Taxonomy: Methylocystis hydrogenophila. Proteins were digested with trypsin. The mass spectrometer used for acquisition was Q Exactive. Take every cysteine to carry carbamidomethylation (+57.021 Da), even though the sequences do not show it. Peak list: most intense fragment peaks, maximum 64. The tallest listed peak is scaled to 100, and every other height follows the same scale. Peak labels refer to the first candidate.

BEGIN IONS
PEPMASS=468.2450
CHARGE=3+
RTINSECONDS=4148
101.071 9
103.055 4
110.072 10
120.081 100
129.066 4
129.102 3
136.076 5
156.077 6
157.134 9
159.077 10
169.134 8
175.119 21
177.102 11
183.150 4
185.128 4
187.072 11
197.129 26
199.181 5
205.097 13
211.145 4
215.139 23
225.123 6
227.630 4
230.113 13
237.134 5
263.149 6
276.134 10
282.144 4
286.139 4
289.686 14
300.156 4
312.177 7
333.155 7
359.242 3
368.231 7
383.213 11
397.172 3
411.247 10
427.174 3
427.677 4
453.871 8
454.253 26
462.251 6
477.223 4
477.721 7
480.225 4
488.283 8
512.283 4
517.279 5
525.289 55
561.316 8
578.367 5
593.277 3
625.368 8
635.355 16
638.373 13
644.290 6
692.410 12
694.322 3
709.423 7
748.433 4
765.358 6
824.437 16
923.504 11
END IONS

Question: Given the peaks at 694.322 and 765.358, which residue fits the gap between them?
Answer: The peaks are 71.036 apart, matching alanine (A) with residue mass 71.037.

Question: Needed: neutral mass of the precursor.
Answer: With 1.00728 as the proton mass, (m/z − 1.00728) × 3 = 1401.713 Da.

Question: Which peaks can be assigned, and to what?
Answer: imm. Q at 101.071; imm. H at 110.072; imm. F at 120.081; internal AI-CO at 157.134; internal DA-CO at 159.077; y1 at 175.119; a2 at 177.102; internal AI at 185.128; internal DA at 187.072; b2 at 205.097; y4²⁺ at 227.630; y5²⁺ at 263.149; internal FQ at 276.134; internal VDA at 286.139; internal DAI at 300.156; y2 at 312.177; internal GFQ at 333.155; y3 at 383.213; y4 at 454.253; b4 at 480.225; y10-H2O²⁺ at 517.279; y5 at 525.289; y6 at 638.373; b6 at 694.322; b7 at 765.358; y8 at 824.437; y9 at 923.504

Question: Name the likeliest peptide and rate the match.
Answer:
1) FGFQVDAIAAAHR (prob. 99%)

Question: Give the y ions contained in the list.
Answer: y1, y2, y3, y4, y5, y6, y8 and y9.

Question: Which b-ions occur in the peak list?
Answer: b2, b4, b6 and b7.